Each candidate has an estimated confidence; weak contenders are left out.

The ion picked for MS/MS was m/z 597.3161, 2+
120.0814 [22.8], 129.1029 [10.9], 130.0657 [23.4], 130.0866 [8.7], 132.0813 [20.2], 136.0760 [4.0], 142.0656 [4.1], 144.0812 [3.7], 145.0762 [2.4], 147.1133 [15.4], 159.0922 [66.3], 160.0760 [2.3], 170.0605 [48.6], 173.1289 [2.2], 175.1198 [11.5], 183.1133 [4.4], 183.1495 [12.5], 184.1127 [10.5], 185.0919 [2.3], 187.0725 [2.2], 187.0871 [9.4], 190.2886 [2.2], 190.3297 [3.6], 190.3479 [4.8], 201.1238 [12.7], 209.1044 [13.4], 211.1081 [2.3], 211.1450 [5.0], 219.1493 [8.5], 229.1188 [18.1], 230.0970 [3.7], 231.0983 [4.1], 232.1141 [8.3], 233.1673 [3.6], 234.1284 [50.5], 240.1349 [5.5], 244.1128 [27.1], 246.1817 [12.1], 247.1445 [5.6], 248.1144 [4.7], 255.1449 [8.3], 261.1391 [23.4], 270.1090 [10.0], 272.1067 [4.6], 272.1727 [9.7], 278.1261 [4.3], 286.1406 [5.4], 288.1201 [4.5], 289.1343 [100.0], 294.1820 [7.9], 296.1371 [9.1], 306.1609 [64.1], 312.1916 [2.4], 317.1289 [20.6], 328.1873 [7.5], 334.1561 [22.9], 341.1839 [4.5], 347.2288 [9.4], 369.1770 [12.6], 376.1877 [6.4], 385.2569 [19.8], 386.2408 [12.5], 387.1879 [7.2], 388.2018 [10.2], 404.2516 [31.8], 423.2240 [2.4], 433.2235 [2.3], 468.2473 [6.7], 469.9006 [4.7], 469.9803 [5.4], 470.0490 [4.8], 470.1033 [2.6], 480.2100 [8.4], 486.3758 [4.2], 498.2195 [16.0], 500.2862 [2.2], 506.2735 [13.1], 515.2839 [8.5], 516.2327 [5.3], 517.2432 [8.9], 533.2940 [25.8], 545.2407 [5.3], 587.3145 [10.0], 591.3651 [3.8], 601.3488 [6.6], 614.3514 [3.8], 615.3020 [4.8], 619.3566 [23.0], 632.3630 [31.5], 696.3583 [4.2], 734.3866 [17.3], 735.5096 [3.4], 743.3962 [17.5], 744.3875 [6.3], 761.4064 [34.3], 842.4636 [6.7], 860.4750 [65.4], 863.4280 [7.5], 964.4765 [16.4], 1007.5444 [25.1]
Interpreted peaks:
* 120.08 = imm(F)
* 129.10 = y1-H2O
* 130.09 = y1-NH3
* 147.11 = y1
* 159.09 = imm(W)
* 246.18 = y2
* 270.11 = EGT-H2O internal
* 286.14 = VEG internal
* 288.12 = EGT internal
* 306.16 = a2
* 328.19 = VEV internal
* 334.16 = b2
* 347.23 = y3
* 376.19 = FVE internal
* 386.24 = y4-H2O
* 387.19 = VEGT internal
* 404.25 = y4
* 433.22 = b3
* 515.28 = y5-H2O
* 533.29 = y5
* 614.35 = y6-H2O
* 632.36 = y6
* 743.40 = y7-H2O
* 761.41 = y7
* 842.46 = y8-H2O
* 860.48 = y8
* 1007.54 = y9
Peptide candidates:
1. WFVEVEGTVK [confident, 99%]
Calculated monoisotopic mass: 1192.6128 Da; Cleavages seen: 9 of 9; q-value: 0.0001; Protein: Acetyl-CoA carboxylase 1 (ACACA, Q13085); Position in protein: 2251-2260; Organism: Homo sapiens; Neutral mass: 1192.618 Da; Residues whose order the peaks leave open: none

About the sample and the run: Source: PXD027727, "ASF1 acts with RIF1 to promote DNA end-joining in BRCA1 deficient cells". Species of origin: Homo sapiens. Experimental condition: strain: HEK293T; material: cells; genotype: SFB tag knock-in at endogenous RIF1 N-terminus; treatment: bait: SFB-RIF1; extract: soluble fraction, tandem affinity purification. Digestion: trypsin. MS/MS on Q Exactive HF, fragmentation by HCD.